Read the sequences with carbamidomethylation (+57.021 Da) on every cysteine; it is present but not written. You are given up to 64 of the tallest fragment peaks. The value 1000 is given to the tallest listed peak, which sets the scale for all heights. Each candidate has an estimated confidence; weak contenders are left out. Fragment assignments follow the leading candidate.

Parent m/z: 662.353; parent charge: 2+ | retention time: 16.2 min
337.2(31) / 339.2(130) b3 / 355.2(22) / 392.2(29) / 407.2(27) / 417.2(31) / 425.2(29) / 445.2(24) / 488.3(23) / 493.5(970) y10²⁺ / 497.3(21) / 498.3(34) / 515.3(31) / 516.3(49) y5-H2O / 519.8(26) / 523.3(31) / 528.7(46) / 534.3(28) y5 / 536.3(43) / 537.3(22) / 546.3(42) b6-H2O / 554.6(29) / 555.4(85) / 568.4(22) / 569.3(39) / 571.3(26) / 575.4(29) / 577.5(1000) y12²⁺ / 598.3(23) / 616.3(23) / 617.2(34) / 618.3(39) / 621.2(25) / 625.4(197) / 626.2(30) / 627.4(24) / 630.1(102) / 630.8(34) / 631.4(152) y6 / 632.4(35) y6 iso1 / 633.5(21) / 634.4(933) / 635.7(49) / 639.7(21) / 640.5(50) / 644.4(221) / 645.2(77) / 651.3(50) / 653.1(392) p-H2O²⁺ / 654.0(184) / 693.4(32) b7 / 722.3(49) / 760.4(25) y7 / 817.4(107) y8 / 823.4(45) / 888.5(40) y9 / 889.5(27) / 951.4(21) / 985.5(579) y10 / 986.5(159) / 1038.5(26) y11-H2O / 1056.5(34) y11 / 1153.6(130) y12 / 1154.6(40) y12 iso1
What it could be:
1. (+42.01)-KPAPAGEPVNSSK	0.90
Molecular formula: C57H94N16O20 | Calculated mass: 1322.6830 Da | Share of listed intensity explained: 55% | Backbone bonds with an ion: 8 of 12 | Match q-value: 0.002 | Residues whose order the peaks leave open: V9-K13

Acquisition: Sample conditions: run type: standard; material: synthetic tryptic peptide pool. Run on Orbitrap Fusion ETD, fragmented with CID. Fragment m/z values are accurate only to about 0.5. Sample: chemically synthesised peptides.